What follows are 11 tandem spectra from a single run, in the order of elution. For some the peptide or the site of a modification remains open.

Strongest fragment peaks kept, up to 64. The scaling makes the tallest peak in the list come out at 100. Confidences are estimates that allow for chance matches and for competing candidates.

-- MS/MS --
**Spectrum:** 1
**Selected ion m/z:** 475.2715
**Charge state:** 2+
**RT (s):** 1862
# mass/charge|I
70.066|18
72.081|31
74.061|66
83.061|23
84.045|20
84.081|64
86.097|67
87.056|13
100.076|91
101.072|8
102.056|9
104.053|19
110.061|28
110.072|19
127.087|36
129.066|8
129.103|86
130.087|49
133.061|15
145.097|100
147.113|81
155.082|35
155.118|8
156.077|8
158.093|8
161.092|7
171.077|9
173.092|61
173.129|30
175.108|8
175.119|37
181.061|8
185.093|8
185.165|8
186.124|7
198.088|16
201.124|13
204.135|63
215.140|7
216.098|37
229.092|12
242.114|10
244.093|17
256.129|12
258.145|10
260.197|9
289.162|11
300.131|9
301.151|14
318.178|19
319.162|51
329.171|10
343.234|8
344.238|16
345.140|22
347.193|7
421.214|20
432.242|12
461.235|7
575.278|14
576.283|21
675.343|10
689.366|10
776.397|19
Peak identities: y(1) = 147.113, y(2) = 204.135, y(3) = 319.162, b(2) = 201.124, y(1)-H2O = 129.103, y(1)-NH3 = 130.087, y(2)-H2O = 186.124, y(3)-H2O = 301.151, a(2) = 173.129, Imm-V = 72.081, Imm-T = 74.061, Imm-K-NH3 = 84.081, Imm-L/I = 86.097
Shortlist:
#1 VTALFVDGK | 40%
Measured neutral mass: 948.528 Da

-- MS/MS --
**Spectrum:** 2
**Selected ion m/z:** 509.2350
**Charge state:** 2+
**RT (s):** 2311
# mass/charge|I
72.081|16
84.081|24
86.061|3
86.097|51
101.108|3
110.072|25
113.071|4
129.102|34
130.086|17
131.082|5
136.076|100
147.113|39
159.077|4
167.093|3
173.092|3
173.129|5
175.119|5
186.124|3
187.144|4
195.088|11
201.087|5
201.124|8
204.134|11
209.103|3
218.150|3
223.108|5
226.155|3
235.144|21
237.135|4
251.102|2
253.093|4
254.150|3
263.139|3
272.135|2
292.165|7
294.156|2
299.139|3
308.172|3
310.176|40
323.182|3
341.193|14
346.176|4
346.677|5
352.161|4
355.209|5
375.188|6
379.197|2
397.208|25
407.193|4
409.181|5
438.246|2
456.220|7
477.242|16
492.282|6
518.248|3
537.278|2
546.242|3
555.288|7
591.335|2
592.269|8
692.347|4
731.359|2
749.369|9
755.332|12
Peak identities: y(1) = 175.119, y(4) = 477.242, y(5) = 592.269, y(6) = 755.332, b(2) = 263.139, y(2)-NH3 = 272.135, a(2) = 235.144, Imm-V = 72.081, Imm-Y = 136.076
Shortlist:
#1 VYYDTSNR | 60%
Measured neutral mass: 1016.455 Da

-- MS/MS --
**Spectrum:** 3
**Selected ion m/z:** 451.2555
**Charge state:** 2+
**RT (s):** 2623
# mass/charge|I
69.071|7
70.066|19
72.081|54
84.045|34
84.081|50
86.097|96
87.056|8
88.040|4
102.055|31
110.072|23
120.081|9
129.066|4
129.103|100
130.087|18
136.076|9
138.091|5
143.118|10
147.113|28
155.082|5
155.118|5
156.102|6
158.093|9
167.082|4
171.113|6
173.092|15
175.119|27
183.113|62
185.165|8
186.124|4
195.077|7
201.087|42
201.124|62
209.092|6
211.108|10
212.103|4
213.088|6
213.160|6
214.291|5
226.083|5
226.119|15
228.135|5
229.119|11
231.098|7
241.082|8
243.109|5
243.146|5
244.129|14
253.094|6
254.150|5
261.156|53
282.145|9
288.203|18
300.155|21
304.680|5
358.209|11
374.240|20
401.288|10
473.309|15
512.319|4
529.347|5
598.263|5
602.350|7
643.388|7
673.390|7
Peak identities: y(1) = 147.113, y(2) = 261.156, y(3) = 374.240, y(4) = 473.309, y(5) = 602.350, y(6) = 673.390, b(2) = 229.119, b(3) = 300.155, y(1)-H2O = 129.103, y(1)-NH3 = 130.087, y(2)-H2O = 243.146, y(2)-NH3 = 244.129, b(2)-H2O = 211.108, b(3)-H2O = 282.145, a(1) = 102.055, a(2) = 201.124, int VA-CO = 143.118, int VA = 171.113, int AE-CO = 173.092, int VI-CO = 185.165, int AE = 201.087, int VI = 213.160, int IN = 228.135, Imm-V = 72.081, Imm-E-H2O = 84.045, Imm-K-NH3 = 84.081, Imm-L/I = 86.097, Imm-N = 87.056
Shortlist:
#1 EVAEVINK | 90%
Formula: C39H68N10O14
Error: +5.3 ppm
Bond coverage: 6 of 7
Measured neutral mass: 900.496 Da
Order not fixed by the main ion series: E1-V2

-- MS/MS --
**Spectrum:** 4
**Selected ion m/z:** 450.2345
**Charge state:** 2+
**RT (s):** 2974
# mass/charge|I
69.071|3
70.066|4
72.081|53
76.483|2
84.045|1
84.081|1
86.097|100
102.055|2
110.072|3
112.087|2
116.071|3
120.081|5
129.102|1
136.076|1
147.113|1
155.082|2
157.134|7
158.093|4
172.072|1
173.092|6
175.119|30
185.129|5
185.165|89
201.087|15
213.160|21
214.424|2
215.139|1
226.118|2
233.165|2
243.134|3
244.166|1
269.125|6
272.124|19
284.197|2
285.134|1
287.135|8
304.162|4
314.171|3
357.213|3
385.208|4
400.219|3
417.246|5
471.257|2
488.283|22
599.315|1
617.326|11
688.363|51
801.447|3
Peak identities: nothing assigned
Shortlist: unassigned
Measured neutral mass: 898.454 Da

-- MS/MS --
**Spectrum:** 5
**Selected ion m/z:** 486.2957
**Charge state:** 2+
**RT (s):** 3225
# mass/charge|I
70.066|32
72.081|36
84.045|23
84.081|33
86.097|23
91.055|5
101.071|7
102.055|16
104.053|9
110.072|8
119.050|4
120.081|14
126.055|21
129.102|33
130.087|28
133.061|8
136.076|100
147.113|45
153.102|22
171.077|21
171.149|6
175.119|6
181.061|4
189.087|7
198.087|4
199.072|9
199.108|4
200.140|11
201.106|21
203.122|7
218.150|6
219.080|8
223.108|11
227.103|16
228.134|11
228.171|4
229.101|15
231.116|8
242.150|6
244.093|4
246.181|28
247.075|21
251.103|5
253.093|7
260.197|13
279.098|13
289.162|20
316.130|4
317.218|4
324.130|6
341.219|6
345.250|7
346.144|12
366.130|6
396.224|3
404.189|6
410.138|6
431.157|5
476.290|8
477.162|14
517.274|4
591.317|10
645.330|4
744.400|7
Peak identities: y(1) = 147.113, y(2) = 218.150, y(3) = 317.218, y(1)-H2O = 129.102, y(1)-NH3 = 130.087, y(2)-H2O = 200.140, b(2)-H2O = 198.087, b(2)-NH3 = 199.072, b(4)-H2O = 396.224, a(1) = 101.071, Imm-V = 72.081, Imm-Q-NH3 = 84.045, Imm-K-NH3 = 84.081, Imm-L/I = 86.097
Shortlist:
#1 QSVVIQVAK | 35%
Measured neutral mass: 970.577 Da

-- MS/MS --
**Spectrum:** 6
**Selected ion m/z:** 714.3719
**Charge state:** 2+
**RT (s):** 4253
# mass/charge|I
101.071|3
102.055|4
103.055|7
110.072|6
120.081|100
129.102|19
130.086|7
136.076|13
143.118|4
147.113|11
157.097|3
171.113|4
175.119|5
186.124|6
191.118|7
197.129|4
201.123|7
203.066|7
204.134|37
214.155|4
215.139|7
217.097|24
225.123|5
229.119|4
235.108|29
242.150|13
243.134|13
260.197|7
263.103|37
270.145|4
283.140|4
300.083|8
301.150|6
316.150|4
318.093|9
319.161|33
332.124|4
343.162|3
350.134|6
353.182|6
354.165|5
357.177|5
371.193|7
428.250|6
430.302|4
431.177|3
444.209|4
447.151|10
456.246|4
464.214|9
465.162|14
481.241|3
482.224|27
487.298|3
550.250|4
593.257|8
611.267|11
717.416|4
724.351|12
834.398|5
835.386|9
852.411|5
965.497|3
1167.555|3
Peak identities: nothing assigned
Shortlist: no reliable match
Measured neutral mass: 1426.729 Da

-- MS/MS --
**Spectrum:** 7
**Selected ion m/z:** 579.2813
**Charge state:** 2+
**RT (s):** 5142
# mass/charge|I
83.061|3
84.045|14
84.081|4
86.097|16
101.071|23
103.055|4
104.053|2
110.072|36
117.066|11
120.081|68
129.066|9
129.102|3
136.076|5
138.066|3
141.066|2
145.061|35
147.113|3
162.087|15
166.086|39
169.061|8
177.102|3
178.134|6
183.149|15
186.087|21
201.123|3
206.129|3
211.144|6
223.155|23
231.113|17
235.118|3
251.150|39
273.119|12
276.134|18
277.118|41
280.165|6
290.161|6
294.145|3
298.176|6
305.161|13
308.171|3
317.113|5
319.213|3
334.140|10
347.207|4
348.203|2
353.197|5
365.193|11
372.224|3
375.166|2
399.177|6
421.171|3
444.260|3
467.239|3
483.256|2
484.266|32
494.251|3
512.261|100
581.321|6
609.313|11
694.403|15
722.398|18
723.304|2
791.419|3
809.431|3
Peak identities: nothing assigned
Shortlist: no reliable match
Measured neutral mass: 1156.548 Da

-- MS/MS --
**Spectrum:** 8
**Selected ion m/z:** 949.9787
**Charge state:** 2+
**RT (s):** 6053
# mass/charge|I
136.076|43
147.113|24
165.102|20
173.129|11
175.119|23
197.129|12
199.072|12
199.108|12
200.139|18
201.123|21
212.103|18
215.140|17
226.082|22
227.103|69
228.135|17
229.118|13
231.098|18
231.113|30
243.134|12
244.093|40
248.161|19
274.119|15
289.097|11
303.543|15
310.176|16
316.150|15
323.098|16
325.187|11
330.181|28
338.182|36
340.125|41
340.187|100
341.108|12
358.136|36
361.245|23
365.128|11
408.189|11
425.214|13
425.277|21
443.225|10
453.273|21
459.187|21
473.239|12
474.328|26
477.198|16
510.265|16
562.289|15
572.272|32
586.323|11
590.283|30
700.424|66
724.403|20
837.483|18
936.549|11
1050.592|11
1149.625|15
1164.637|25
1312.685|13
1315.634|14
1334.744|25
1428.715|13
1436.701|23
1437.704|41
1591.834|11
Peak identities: y(1) = 175.119, y(2) = 338.182, y(10) = 1149.625, y(11) = 1312.685, b(2)-H2O = 199.072, Imm-Y = 136.076
Shortlist:
#1 DTEQLYGELITANIYR | 40%
Measured neutral mass: 1897.943 Da

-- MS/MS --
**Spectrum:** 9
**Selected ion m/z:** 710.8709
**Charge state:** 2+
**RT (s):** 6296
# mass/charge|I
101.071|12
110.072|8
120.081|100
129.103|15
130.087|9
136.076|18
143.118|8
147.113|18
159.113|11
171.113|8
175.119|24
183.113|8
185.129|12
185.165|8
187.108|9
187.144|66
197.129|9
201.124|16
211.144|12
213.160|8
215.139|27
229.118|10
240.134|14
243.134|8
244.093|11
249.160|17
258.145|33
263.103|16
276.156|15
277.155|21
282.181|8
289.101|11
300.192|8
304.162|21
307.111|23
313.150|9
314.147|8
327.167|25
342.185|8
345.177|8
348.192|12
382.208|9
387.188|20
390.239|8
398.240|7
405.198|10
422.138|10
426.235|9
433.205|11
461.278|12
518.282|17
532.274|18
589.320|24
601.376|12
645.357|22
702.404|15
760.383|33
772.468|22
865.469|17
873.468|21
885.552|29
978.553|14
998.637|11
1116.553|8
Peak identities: y(1) = 147.113, y(5) = 601.376, b(2) = 215.139, y(1)-H2O = 129.103, y(1)-NH3 = 130.087, b(2)-H2O = 197.129, a(2) = 187.144, int PLM = 342.185, Imm-F = 120.081
Shortlist:
#1 TLIDDDFPLMLK | 55%
Measured neutral mass: 1419.727 Da

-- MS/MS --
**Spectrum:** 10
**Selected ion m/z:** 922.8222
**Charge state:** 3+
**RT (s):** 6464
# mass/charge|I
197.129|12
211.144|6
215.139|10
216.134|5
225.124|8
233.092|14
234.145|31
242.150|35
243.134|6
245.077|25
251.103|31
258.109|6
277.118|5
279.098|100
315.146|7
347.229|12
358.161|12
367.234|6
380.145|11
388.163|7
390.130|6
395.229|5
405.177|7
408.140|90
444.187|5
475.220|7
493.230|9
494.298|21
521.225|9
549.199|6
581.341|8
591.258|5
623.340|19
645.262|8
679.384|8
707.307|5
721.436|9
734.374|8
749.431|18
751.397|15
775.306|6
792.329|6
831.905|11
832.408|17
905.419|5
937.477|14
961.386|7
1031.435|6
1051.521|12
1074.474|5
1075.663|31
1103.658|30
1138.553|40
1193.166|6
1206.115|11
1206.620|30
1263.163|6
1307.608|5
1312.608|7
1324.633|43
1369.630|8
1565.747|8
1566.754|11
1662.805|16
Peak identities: nothing assigned
Shortlist: not identified
Measured neutral mass: 2765.445 Da

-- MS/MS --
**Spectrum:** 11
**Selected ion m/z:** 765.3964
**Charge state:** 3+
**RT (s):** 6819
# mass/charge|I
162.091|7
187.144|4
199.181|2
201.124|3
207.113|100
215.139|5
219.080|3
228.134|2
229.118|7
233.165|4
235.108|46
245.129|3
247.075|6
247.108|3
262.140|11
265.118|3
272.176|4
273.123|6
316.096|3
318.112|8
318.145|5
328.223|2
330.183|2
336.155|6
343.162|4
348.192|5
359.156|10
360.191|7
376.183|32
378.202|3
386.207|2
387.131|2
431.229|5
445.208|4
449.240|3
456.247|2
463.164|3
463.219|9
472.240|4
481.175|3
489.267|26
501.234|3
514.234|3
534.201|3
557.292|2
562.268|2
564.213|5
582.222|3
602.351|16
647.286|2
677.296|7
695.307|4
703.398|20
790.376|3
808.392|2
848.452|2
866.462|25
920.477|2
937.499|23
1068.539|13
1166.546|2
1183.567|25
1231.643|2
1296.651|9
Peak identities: nothing assigned
Shortlist: none found
Measured neutral mass: 2293.167 Da
Part of the spectrum fits: SFIDMAYTLLNDK, charge 2, m/z 765.88; its peaks: b(2) = 235.108, y(2) = 262.140, b(3) = 348.192, y(3) = 376.183, b(4) = 463.219, y(4) = 489.267, y(5) = 602.351, y(6) = 703.398, y(7) = 866.462, y(8) = 937.499, y(9) = 1068.539, y(10) = 1183.567, y(11) = 1296.651

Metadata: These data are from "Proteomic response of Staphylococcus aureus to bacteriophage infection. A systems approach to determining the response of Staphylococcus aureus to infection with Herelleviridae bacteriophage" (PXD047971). The biological source of the sample is Staphylococcus aureus. Sample details: strain: SA191REV (sequence type 239); material: cells; medium: LB. Enzyme used for proteolysis: trypsin. Data acquired on Q Exactive HF.